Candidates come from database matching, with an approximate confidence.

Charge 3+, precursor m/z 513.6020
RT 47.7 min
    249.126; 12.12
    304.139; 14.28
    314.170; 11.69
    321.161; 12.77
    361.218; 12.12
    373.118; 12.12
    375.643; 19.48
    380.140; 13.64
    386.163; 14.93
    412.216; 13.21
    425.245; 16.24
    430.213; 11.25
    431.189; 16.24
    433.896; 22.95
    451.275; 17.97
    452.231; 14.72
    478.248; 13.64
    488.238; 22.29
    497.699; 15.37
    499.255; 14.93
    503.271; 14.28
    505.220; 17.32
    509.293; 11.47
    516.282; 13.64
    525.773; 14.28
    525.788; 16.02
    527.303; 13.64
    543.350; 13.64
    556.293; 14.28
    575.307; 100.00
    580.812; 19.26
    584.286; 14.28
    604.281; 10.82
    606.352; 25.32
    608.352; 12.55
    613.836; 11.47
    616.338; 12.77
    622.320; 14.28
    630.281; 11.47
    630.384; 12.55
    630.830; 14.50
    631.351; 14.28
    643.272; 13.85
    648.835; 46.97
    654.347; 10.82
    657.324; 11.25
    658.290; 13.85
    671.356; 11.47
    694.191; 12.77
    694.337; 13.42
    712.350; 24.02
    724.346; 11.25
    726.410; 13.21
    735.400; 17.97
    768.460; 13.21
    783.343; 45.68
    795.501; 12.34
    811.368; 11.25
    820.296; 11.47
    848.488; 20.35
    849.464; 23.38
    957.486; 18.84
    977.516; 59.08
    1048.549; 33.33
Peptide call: EIFTAELEKTETK
Reliability: confident
Lower-ranked matches: none in contention
Modified residues: none
Elemental formula: C68H111N15O25
Precursor mass error: -2.2 ppm
Backbone bonds with an ion: 8 of 12
Species: Flavobacterium johnsoniae
Order not shown by the fragments: E1-I2, T10-K13
Peak annotations: 575.307 y(10)^2; 977.516 y(8); 648.835 y(11)^2; 1048.549 y(9); 606.352 y(5); 488.238 int(EKTE); 848.488 y(7); 735.400 y(6); 478.248 y(4); 314.170 int(AEL)

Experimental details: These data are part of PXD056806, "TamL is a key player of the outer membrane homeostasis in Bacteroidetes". Taxon: Flavobacterium johnsoniae. Sample details: medium: CYE medium. For digestion, trypsin was used. Mass spectrometer: timsTOF Pro.